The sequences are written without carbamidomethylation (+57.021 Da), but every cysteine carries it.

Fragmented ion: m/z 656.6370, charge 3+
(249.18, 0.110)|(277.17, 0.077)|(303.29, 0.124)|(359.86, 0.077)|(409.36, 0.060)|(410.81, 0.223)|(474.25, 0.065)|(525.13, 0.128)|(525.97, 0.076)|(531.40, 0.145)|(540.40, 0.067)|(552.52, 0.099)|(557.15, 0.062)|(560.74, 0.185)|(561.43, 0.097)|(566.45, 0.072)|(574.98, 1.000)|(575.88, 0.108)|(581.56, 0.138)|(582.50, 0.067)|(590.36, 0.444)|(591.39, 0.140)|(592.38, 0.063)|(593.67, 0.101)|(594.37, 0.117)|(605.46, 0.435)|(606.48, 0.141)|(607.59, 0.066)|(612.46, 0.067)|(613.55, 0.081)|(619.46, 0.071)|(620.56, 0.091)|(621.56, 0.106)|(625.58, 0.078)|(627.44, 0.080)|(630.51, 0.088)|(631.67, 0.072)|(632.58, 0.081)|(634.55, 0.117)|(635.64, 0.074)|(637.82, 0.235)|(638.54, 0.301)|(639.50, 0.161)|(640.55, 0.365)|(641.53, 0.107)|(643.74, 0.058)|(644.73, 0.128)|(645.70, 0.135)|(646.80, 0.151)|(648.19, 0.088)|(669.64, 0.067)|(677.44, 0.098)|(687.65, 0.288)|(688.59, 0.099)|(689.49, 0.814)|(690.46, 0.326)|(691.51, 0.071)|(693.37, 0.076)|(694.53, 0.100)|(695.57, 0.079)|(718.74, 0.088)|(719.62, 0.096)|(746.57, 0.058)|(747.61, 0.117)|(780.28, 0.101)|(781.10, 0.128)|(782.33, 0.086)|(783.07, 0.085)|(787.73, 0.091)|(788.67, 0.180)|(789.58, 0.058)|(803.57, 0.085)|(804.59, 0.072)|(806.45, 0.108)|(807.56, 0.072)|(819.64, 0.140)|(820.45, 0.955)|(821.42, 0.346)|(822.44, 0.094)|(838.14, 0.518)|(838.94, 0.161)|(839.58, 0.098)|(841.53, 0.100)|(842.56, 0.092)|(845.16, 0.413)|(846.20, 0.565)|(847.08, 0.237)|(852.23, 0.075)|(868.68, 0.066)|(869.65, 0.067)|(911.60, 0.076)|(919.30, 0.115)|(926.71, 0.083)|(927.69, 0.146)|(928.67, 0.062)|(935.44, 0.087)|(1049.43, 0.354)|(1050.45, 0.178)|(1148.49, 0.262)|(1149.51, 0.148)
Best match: APVDEFFENVMVNAEEK
Reliability: strong
Next best: none
Calculated monoisotopic mass: 1966.8982 Da
Mass error: -4.6 ppm
Explained intensity: 38%
Cleavages seen: 7 of 16
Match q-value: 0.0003
Observed mass: 1966.889 Da
Residues whose order the peaks leave open: A1-F7, N13-E16
Interpreted peaks: 574.98 is b(10)²⁺; 590.36 is y(5); 591.39 is y(5) M+1; 640.55 is b(11)²⁺; 689.49 is y(6); 690.46 is y(6) M+1; 806.45 is b(7); 807.56 is b(7) M+1; 820.45 is y(7); 821.42 is y(7) M+1; 838.14 is b(15)-H2O²⁺; 911.60 is b(16)²⁺; 935.44 is b(8); 1049.43 is b(9); 1050.45 is b(9) M+1; 1148.49 is b(10); 1149.51 is b(10) M+1

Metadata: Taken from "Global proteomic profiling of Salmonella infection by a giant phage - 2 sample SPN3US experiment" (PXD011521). Protease used: trypsin. The mass spectrometer was LTQ Orbitrap Velos. Fragments were measured at unit resolution, so match them within 0.5 m/z.